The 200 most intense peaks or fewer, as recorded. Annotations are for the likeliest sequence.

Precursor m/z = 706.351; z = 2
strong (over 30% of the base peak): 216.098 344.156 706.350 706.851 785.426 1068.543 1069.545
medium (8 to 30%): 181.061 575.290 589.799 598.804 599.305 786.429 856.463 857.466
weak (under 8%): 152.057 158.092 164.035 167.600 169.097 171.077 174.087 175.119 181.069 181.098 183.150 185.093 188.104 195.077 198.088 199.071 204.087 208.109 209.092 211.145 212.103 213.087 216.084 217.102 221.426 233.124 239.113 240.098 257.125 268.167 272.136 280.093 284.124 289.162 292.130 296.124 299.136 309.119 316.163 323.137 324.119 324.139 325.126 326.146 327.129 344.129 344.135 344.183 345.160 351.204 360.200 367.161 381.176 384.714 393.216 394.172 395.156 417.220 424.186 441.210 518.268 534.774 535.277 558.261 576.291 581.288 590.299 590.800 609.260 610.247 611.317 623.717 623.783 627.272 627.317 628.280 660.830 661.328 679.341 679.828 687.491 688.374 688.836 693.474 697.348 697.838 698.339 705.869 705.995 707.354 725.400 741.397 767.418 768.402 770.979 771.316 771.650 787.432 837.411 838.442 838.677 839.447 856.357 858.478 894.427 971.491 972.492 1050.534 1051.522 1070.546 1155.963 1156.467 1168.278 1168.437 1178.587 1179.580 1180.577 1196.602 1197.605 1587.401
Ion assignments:
y(1) +R	175.12
y(2) +N	289.16
y(3) +A	360.20
y(4) +G	417.22
y(5) +T	518.27
y(6) +G	575.29
y(7) +L	688.37
y(8) +P	785.43
y(8)^2	393.22
y(9) +A	856.46
y(10) +D	971.49
y(11) +P	1068.54
y(11)^2	534.77
y(12) +Q	1196.60
y(12)^2	598.80
b(2) +SQ	216.10
b(3) +Q	344.16
b(4) +P	441.21
b(6) +DA	627.27
b(8) +PL	837.41
b(9) +G	894.43
y(1)-NH3	158.09
y(2)-NH3	272.14
y(6)-NH3	558.26
y(8)-H2O	767.42
y(8)-NH3	768.40
y(11)-H2O	1050.53
y(11)-NH3	1051.52
y(12)-H2O	1178.59
y(12)-NH3	1179.58
y(12)-H2O^2	589.80
b(2)-H2O	198.09
b(2)-NH3	199.07
b(3)-H2O	326.15
b(3)-NH3	327.13
b(4)-NH3	424.19
b(6)-H2O	609.26
b(6)-NH3	610.25
a(2)	188.10
a(3)	316.16
precursor-H2O^2	697.35
precursor-NH3^2	697.84
precursor^2	706.35
int AP	169.10
int PL-CO	183.15
int PD-CO	185.09
int PL	211.15
int PD	213.09
int QQ	257.13
int PLG	268.17
int PDA	284.12
int PDAP	381.18
b(2) iso1	217.10
b(3) iso1	345.16
y(11)^2 iso1	535.28
y(6) iso1	576.29
y(12)-H2O^2 iso1	590.30
y(12)-H2O^2 iso2	590.80
y(12)^2 iso1	599.31
b(6) iso1	628.28
precursor-NH3^2 iso1	698.34
precursor^2 iso1	706.85
precursor^2 iso2	707.35
y(8) iso1	786.43
y(8) iso2	787.43
y(9) iso1	857.47
y(10) iso1	972.49
y(11) iso1	1069.55
y(11) iso2	1070.55
y(12)-NH3 iso1	1180.58
y(12) iso1	1197.61
Suggested sequence: SQQPDAPLGTGANR [confident, 99%]
Modified residues: none; Molecular formula: C57H94N20O22; Calculated monoisotopic mass: 1410.6852 Da; Explained intensity: 87%; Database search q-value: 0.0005; Observed mass: 1410.687 Da

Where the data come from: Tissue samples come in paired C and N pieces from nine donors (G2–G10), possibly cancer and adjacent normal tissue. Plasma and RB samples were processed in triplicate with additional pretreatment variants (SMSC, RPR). Protease for the digest: trypsin. Fragmentation type: HCD.